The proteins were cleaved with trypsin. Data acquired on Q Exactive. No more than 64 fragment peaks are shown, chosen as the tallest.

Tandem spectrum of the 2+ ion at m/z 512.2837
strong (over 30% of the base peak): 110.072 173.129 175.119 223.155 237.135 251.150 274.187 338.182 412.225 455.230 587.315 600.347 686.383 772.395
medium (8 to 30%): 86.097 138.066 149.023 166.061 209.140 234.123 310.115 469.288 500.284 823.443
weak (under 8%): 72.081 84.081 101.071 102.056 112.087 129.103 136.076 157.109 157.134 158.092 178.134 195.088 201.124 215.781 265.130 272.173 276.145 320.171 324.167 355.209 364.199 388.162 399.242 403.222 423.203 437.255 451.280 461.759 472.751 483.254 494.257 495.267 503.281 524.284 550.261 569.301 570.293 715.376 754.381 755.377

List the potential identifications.
TVHVSPEVR - 0.99

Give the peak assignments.
175.12 y1 | 274.19 y2 | 500.28 y4 | 587.32 y5 | 686.38 y6 | 823.44 y7 | 412.23 y7++ | 461.76 y8++ | 201.12 b2 | 338.18 b3 | 437.26 b4 | 524.28 b5 | 157.11 y1-H2O | 158.09 y1-NH3 | 483.25 y4-NH3 | 569.30 y5-H2O | 570.29 y5-NH3 | 403.22 y7-H2O++ | 320.17 b3-H2O | 173.13 a2 | 503.28 p-H2O++ | 209.14 internal VH-CO | 237.14 internal VH | 324.17 internal HVS | 72.08 imm(V) | 102.06 imm(E) | 110.07 imm(H) | 112.09 imm(R-NH3)

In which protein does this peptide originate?
MoxR-type regulatory protein (FRAAL2186, Q0RNQ1), residues 217 to 225.

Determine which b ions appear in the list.
b2, b3, b4 and b5.

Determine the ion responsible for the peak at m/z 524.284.
At m/z 524.284: b5, corresponding to the first 5 residues (TVHVS), charge 1+.